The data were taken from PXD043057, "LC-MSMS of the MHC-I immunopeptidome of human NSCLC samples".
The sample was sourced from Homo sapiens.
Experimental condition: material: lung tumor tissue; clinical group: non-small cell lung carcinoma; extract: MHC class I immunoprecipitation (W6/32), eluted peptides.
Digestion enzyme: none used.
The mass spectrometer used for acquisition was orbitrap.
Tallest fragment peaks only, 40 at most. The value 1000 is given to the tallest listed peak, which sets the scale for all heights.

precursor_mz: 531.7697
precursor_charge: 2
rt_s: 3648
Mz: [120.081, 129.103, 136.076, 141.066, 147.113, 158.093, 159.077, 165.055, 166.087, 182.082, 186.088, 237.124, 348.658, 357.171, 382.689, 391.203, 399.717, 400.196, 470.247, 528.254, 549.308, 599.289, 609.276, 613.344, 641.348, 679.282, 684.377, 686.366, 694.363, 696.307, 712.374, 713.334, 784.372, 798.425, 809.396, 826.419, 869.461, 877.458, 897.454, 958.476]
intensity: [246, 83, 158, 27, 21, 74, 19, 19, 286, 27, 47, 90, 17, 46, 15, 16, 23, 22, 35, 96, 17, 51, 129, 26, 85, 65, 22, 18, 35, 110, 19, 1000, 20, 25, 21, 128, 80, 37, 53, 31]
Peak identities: y1+ = 166.087, y2+ = 237.124, y7+ = 877.458, b2+ = 186.088, b4+ = 470.247, b6+ = 713.334, b6++ = 357.171, b7+ = 826.419, b8+ = 897.454, b6-NH3+ = 696.307, b6-NH3++ = 348.658, b7-NH3+ = 809.396, a2+ = 158.093, a7+ = 798.425, a8+ = 869.461, internal RQD = 400.196, internal QRQD = 528.254, immonium F = 120.081
Interpretation: NAQRQDIAF, probability 0.99
PTMs: none; Chemical formula: C45H71N15O15; Intensity explained: 72%; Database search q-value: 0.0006; From protein: Annexin A2 (ANXA2, P07355); Organism: Homo sapiens; Observed mass: 1061.525 Da; Order not fixed by the main ion series: N1-A2, Q3-R4, Q5-D6